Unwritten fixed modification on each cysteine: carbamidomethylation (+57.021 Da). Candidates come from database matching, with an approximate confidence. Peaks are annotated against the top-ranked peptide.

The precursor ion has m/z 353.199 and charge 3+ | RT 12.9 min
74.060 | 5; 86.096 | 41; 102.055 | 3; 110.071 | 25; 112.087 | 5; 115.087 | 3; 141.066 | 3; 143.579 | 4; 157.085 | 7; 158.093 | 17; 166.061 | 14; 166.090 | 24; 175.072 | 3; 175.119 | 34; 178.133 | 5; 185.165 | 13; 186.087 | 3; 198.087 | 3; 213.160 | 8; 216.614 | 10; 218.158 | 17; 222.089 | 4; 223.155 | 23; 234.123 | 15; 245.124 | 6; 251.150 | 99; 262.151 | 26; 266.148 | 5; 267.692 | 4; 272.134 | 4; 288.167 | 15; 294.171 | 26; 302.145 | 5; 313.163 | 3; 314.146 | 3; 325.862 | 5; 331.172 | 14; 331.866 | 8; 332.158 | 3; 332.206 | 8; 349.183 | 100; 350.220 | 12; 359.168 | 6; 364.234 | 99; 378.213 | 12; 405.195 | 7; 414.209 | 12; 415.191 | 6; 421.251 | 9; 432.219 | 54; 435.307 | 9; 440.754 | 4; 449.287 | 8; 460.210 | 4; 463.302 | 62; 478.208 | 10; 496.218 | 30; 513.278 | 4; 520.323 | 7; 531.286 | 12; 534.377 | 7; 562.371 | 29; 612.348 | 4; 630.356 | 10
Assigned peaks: {"y1": 175.12, "y2": 262.15, "y3": 349.18, "y4": 496.22, "b2": 251.15, "b3": 364.23, "b4": 463.30, "b5": 562.37, "y1-NH3": 158.09, "y2-NH3": 245.12, "y3-H2O": 331.17, "y3-NH3": 332.16, "y3-H2O 2+": 166.09, "y4-CH4SO": 432.22, "y4-H2O": 478.21, "y5-CH4SO": 531.29, "y6-CH4SO": 630.36, "a2": 223.16, "a4": 435.31, "a5": 534.38, "p-CH4SO 3+": 331.87, "int(SS)": 175.07, "int(IV-CO)": 185.17, "int(IV)": 213.16, "int(HIV)": 350.22, "int(HIVV)": 449.29, "imm(L/I)": 86.10, "imm(H)": 110.07, "imm(R-NH3)": 112.09}
Proposed peptides:
* LHIVVM[Oxidation]SSR (confidence 99%)
Modifications: oxidation on M6
Chemical formula: C45H80N14O13S
Share of listed intensity explained: 76%
Bonds covered: 7 of 8
Source protein: Early nodulin-like protein 13 (ENODL13, Q8LC95)
Location: 122-130
Observed mass: 1056.575 Da

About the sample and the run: Sample details: organism: Arabidopsis thaliana; strain: Columbia; material: native 2D gel piece of submerged culture medium; genotype: wild type; medium: B5 liquid medium with 1% sucrose; extract: in-gel Lys-C/trypsin digest. Peptides were produced with trypsin as the protease. MS/MS on Q Exactive, fragmentation by HCD.